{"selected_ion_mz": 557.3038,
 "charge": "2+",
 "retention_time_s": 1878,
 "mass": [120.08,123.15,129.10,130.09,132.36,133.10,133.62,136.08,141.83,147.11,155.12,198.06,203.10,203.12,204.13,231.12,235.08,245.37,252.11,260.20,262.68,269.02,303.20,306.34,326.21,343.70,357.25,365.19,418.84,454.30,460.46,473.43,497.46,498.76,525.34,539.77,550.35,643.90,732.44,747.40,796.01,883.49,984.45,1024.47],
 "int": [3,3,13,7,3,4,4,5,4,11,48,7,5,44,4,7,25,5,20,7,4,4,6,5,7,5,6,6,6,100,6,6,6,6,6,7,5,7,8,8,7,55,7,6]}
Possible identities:
  VMTEQAPPLK (confidence 99%)
Modifications: none; Molecular formula: C49H84N12O15S; Precursor error: +2.8 ppm; Matched intensity: 51%; Cleavages seen: 6 of 9; From protein: Phenylalanine--tRNA ligase alpha subunit (pheS, A0A2K8UDX7); Protein positions: 182-191; Stretches of unproven order: V1-M2, T3-Q5
Ions assigned:
129.10  y1-H2O
130.09  y1-NH3
147.11  y1
203.12  a2
231.12  b2
260.20  y2
357.25  y3
454.30  y4
498.76  y9-H2O++
525.34  y5
883.49  y8

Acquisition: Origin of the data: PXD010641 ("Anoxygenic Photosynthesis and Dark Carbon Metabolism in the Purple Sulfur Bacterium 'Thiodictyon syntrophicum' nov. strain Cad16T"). The sample material stems from Candidatus Thiodictyon syntrophicum str. Cad16. Sample details: strain: Cad16T; genome: GCA_002813775.1; material: cells from in situ dialysis bag culture; medium: autotrophic Pfennig's medium II; setting: Lake Cadagno chemocline, in situ. Protease: trypsin. Fragment spectra were generated by HCD and measured on Q Exactive.